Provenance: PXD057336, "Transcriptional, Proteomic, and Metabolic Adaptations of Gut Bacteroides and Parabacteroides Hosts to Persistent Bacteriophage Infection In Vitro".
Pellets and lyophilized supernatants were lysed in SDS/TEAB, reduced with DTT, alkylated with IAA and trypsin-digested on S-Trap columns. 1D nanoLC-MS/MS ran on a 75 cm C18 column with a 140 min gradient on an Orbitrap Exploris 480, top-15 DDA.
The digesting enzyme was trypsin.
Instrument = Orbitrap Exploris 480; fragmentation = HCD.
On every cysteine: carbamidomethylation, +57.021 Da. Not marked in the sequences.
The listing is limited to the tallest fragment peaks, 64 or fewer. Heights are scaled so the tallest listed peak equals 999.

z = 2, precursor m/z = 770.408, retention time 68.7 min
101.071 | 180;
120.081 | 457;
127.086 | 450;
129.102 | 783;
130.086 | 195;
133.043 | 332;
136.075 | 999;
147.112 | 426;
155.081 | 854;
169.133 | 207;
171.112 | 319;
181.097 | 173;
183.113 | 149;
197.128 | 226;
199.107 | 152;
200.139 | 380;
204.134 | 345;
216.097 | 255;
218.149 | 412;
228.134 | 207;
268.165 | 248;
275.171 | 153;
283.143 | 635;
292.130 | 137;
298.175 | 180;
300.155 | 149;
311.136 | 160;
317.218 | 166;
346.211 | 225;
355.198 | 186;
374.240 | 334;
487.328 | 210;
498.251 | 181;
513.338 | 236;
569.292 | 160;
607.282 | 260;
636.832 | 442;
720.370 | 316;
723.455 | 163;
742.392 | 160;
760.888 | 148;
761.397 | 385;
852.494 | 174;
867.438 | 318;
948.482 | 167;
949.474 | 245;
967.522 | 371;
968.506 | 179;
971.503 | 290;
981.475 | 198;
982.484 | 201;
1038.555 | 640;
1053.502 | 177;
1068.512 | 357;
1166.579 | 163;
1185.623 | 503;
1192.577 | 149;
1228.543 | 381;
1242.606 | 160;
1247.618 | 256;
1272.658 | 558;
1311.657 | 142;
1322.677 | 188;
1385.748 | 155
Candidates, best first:
* GPLSFADEHVIGVAK - 0.99
Elemental formula: C70H110N18O21; Share of listed intensity explained: 52%; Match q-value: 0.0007; Source protein: NADH peroxidase (DW712_01635, A0A139LS77); Position in protein: 42-56; Species: Bacteroides intestinalis; Peptide ends: one end was not made by the enzyme
Fragment matches:
- 147.112: y1
- 218.149: y2
- 317.218: y3
- 374.240: y4
- 487.328: y5
- 723.455: y7
- 852.494: y8
- 967.522: y9
- 1038.555: y10
- 1185.623: y11
- 1272.658: y12
- 636.832: y12++
- 1385.748: y13
- 155.081: b2
- 268.165: b3
- 355.198: b4
- 1053.502: b10
- 1166.579: b11
- 1322.677: b13
- 129.102: y1-H2O
- 130.086: y1-NH3
- 200.139: y2-H2O
- 127.086: a2
- 761.397: p-H2O++
- 171.112: internal-IG
- 228.134: internal-GVA
- 298.175: internal-PLS
- 120.081: imm(F)